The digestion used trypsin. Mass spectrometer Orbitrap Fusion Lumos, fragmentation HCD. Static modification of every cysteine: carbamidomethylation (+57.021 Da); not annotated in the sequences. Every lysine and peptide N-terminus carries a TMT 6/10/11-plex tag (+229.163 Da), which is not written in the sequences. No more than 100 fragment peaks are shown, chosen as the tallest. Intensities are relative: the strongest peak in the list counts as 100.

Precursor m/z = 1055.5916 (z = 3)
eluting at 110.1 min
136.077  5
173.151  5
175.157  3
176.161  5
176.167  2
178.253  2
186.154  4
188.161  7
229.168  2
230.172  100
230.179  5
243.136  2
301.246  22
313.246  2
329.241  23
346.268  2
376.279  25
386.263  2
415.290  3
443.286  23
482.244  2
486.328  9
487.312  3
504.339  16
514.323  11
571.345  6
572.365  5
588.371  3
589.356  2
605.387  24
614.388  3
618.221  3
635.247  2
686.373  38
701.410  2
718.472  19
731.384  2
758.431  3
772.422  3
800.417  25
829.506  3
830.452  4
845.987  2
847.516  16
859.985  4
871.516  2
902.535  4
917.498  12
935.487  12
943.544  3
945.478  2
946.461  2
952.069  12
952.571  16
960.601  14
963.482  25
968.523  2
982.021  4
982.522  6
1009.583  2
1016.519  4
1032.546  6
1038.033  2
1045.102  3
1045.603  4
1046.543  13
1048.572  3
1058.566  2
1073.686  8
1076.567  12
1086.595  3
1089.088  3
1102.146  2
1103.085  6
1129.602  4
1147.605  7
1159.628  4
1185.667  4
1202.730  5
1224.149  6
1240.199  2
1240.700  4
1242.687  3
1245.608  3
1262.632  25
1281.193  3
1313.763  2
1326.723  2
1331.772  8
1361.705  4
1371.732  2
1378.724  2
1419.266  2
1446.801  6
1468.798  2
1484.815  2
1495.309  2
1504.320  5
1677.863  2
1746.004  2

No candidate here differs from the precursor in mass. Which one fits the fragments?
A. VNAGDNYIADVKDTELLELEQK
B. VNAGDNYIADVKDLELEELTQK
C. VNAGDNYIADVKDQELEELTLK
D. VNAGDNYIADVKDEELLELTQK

VNAGDNYIADVKDEELLELTQK, candidate D.

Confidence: 0.99
Peaks accounted for:
m/z 136.077: imm. Y
m/z 230.172: intact tag
m/z 243.136: int. EL
m/z 301.246: a1
m/z 329.241: b1
m/z 376.279: y1
m/z 415.290: a2
m/z 443.286: b2
m/z 486.328: a3
m/z 487.312: y2-NH3
m/z 504.339: y2
m/z 514.323: b3
m/z 571.345: b4
m/z 572.365: int. DVK
m/z 605.387: y3
m/z 686.373: b5
m/z 701.410: int. VKDE
m/z 718.472: y4
m/z 731.384: int. KDEE
m/z 772.422: a6
m/z 800.417: b6
m/z 829.506: y5-H2O
m/z 847.516: y5
m/z 859.985: b12++
m/z 902.535: y11++
m/z 917.498: b13++
m/z 935.487: a7
m/z 945.478: b7-H2O
m/z 946.461: b7-NH3
m/z 952.069: y12++
m/z 952.571: y12++ isotope
m/z 960.601: y6
m/z 963.482: b7
m/z 982.021: b14++
m/z 982.522: b14++ isotope
m/z 1009.583: y13++
m/z 1038.033: b15-NH3++
m/z 1045.102: y14++
m/z 1045.603: y14++ isotope
m/z 1046.543: b15++
m/z 1048.572: a8
m/z 1058.566: b8-H2O
m/z 1073.686: y7
m/z 1076.567: b8
m/z 1103.085: b16++
m/z 1129.602: b9-H2O
m/z 1147.605: b9
m/z 1159.628: b17++
m/z 1202.730: y8
m/z 1224.149: b18++
m/z 1240.199: y17++
m/z 1240.700: y17++ isotope
m/z 1245.608: b10-NH3
m/z 1262.632: b10
m/z 1313.763: y9-H2O
m/z 1331.772: y9
m/z 1361.705: b11
m/z 1446.801: y10